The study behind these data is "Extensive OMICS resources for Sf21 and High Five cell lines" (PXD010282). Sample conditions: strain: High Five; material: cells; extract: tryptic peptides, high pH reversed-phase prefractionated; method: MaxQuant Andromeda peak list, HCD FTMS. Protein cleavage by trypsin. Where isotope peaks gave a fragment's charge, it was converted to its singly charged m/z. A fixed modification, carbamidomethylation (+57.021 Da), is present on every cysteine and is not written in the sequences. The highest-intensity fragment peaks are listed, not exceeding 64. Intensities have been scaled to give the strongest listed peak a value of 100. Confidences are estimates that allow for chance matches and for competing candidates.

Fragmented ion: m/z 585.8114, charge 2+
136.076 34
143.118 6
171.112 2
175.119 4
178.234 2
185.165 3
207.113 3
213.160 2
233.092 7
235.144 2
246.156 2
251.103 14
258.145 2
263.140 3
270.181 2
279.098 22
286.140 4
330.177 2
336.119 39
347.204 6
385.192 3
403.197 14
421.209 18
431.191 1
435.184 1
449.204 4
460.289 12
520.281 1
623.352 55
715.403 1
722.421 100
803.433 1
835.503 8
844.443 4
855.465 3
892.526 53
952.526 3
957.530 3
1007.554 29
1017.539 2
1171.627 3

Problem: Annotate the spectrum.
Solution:
| m/z | ion |
|---|---|
| 175.12 | y1 +R |
| 246.16 | y2 +A |
| 347.20 | y3 +T |
| 460.29 | y4 +L |
| 623.35 | y5 +Y |
| 722.42 | y6 +V |
| 835.50 | y7 +I |
| 892.53 | y8 +G |
| 1007.55 | y9 +D |
| 279.10 | b2 +YD |
| 336.12 | b3 +G |
| 449.20 | b4 +I |
| 330.18 | y3-NH3 |
| 431.19 | b4-H2O |
| 251.10 | a2 |
| 421.21 | a4 |
| 143.12 | int(GI-CO) |
| 171.11 | int(GI) |
| 185.17 | int(IV-CO) |
| 213.16 | int(IV) |
| 235.14 | int(VY-CO) |
| 263.14 | int(VY) |
| 270.18 | int(GIV) |
| 286.14 | int(DGI) |
| 136.08 | immonium Y |

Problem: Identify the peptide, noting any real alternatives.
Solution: YDGIVYLTAR, high, 99%

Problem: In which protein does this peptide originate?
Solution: Carbonyl reductase [NADPH] 3-like (LOC113494468, A0A7E5VJZ7, Trichoplusia ni), residues 48 to 57.